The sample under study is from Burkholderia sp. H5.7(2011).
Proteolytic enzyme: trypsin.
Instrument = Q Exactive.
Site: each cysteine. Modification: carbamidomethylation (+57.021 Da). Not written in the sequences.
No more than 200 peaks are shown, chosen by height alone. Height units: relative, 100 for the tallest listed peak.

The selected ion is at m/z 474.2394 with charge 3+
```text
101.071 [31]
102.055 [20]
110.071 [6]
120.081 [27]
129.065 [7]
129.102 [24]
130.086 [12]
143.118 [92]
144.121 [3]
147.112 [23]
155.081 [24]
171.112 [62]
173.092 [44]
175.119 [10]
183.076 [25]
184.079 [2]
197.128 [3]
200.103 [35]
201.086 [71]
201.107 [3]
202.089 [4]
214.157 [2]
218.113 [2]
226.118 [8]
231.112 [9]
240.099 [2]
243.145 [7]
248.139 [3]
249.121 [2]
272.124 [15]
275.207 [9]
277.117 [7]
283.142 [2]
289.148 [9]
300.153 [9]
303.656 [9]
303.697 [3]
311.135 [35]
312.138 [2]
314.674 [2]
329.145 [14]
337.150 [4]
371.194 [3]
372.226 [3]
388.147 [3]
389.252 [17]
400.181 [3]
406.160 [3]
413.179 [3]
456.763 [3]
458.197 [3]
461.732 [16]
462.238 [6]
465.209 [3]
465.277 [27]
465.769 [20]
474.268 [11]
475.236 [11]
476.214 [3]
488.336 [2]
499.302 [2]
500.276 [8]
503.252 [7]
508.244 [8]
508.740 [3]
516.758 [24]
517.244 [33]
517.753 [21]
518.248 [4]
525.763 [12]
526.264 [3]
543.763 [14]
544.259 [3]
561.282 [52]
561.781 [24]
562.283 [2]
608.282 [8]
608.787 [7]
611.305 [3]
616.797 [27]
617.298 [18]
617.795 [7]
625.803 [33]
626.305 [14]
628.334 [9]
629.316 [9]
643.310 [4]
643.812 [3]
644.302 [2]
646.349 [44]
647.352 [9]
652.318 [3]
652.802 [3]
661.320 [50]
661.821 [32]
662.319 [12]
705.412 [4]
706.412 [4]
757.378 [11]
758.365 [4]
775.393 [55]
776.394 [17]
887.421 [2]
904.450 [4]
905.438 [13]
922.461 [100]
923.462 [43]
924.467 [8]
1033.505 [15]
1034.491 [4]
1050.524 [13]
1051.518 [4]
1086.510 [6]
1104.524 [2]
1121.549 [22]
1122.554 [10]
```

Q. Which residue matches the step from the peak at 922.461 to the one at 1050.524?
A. A difference of 128.063 is observed; it matches glutamine (Q), residue mass 128.059.

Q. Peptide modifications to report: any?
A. Nope.

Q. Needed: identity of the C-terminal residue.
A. K = lysine.

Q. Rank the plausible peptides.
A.
1. VAEAQFEEQNKK | secure, 99%

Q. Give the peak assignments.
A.
- immonium Q, 101.071
- immonium E, 102.055
- immonium F, 120.081
- y1-H2O, 129.102
- y1-NH3, 130.086
- a2, 143.118
- a2 M+1, 144.121
- y1, 147.112
- b2, 171.112
- AE-CO internal, 173.092
- AE-H2O internal, 183.076
- AE-H2O internal M+1, 184.079
- AQ internal, 200.103
- AE internal, 201.086
- AQ internal M+1, 201.107
- AE internal M+1, 202.089
- NK internal, 243.145
- FE-CO internal, 249.121
- AEA internal, 272.124
- y2, 275.207
- FE internal, 277.117
- b3, 300.153
- EAQ-H2O internal, 311.135
- EAQ-H2O internal M+1, 312.138
- y5-H2O++, 314.674
- EAQ internal, 329.145
- b4, 371.194
- y3-NH3, 372.226
- FEE-H2O internal, 388.147
- y3, 389.252
- AEAQ internal, 400.181
- FEE internal, 406.160
- y7++, 461.732
- y7++ M+1, 462.238
- EAQF internal, 476.214
- y8-H2O++, 516.758
- y8++, 525.763
- y8++ M+1, 526.264
- y9++, 561.282
- y9++ M+1, 561.781
- y9++ M+2, 562.283
- y10-H2O++, 616.797
- y10-H2O++ M+1, 617.298
- y10-H2O++ M+2, 617.795
- y10++, 625.803
- y10++ M+1, 626.305
- y5-H2O, 628.334
- y5, 646.349
- y5 M+1, 647.352
- y11-H2O++, 652.318
- y11-NH3++, 652.802
- y11++, 661.320
- y11++ M+1, 661.821
- y11++ M+2, 662.319
- y6-H2O, 757.378
- y6-NH3, 758.365
- y6, 775.393
- y6 M+1, 776.394
- y7-H2O, 904.450
- y7-NH3, 905.438
- y7, 922.461
- y7 M+1, 923.462
- y7 M+2, 924.467
- y8, 1050.524
- y8 M+1, 1051.518
- y9-NH3, 1104.524
- y9, 1121.549
- y9 M+1, 1122.554

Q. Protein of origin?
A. Phasin (PHA-granule associated protein) (VL15_23155, A0A0J5WHF0, Burkholderia cepacia), residues 101 to 112 (other genes whose proteins hold it: 4).

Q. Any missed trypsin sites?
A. 1, on the C-terminal side of K11.

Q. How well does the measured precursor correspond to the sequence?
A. m/z calculated: 474.2404. Resulting error: -2.1 ppm.

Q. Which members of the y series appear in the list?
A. y1, y2, y3, y5, y6, y7, y8, y9, y10 and y11.